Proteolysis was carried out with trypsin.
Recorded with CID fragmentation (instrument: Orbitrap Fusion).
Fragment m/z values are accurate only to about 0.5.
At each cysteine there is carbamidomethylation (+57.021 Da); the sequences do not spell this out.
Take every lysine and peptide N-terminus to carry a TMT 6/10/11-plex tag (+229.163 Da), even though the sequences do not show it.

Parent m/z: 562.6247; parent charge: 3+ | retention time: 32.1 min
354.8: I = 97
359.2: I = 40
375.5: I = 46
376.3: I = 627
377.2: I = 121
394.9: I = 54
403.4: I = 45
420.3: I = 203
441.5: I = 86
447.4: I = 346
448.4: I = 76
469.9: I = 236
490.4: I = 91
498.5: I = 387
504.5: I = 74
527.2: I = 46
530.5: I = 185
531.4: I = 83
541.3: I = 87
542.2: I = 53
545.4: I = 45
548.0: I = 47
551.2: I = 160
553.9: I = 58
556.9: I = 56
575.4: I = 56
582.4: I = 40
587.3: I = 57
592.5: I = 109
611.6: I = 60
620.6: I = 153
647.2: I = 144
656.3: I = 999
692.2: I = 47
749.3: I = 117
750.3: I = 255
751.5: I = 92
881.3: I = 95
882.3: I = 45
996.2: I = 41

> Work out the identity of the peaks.
376.3 [y1+], 447.4 [y2+], 575.4 [y3+], 530.5 [b3+], 587.3 [b4+], 750.3 [b5+], 881.3 [b6+], 441.5 [b6++], 498.5 [b7++], 620.6 [b9++], 656.3 [b10++], 359.2 [y1-NH3+], 541.3 [y7-H2O++], 377.2 [y1+ isotope], 448.4 [y2+ isotope], 531.4 [b3+ isotope], 882.3 [b6+ isotope]

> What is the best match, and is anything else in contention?
NSVGYMDDQAK [high]

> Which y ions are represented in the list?
y1, y2 and y3.